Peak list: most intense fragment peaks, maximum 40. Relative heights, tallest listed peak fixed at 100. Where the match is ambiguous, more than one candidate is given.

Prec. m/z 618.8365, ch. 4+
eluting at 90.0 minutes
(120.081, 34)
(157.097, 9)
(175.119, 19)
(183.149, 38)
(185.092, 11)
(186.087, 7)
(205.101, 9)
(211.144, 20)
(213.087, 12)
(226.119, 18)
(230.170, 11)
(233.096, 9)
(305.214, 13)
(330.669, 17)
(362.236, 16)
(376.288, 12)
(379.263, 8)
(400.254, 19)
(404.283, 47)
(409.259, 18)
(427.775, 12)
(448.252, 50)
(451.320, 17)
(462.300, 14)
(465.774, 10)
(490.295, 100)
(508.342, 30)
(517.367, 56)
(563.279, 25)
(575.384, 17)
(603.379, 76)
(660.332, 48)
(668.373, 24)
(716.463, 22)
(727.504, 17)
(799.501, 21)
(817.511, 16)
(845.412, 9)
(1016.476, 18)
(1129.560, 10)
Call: [+304.2071]-GQILTMANPIIGNGGAPDTTAR, probability 0.99
Modifications: a TMTpro tag on the N-terminus; Elemental formula: C99[13C]7H179N29[15N]2O34S; Precursor mass error: +1.7 ppm; Matched intensity: 65%; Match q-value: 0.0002; Protein's organism: Rattus norvegicus; Precursor neutral mass: 2471.317 Da
Fragment matches: 175.12 (y1), 183.15 (int. PI-CO), 185.09 (int. PD-CO), 186.09 (int. AN), 205.10 (int. TM-CO), 211.14 (int. PI), 213.09 (int. PD), 226.12 (int. GAP), 233.10 (int. TM), 305.21 (cleaved tag), 330.67 (y6(2+)), 362.24 (b1), 448.25 (y4), 462.30 (a2), 490.30 (b2), 563.28 (y5), 575.38 (a3), 603.38 (b3), 660.33 (y6), 716.46 (b4), 799.50 (b5-H2O), 817.51 (b5), 845.41 (y9), 1016.48 (y11), 1129.56 (y12)

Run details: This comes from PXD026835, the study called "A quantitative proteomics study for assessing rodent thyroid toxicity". Organism of origin: Rattus norvegicus. Conditions of this sample: strain: Wistar (RjHan:WI), male; material: liver; fraction: 1. The peptides come from proteins digested with trypsin. How were the spectra acquired? On Q Exactive HF, using HCD.